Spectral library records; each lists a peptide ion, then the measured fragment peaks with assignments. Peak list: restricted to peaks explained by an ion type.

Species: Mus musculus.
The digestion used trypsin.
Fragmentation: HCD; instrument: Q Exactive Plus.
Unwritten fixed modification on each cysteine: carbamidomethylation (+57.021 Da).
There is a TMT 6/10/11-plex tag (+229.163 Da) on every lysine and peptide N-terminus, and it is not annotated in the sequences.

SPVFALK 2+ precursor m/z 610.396
(903.585, 245) = y6;
(844.516, 48) = b6;
(816.518, 11) = a6;
(806.532, 28) = y5;
(731.428, 119) = b5;
(707.464, 158) = y4;
(660.391, 120) = b4;
(632.396, 58) = a4;
(601.388, 53) = parent-H2O++;
(560.397, 138) = y3;
(513.323, 91) = b3;
(489.360, 174) = y2;
(485.328, 57) = a3;
(415.233, 40) = internal PVFA;
(414.254, 13) = b2;
(376.275, 328) = y1;
(344.197, 58) = internal PVF;
(317.202, 439) = b1;
(289.207, 241) = a1;
(230.170, 1000) = intact tag;
(197.128, 76) = internal PV;
(169.134, 118) = internal PV-CO;
(120.081, 117) = F immonium
Chance of being right: 90%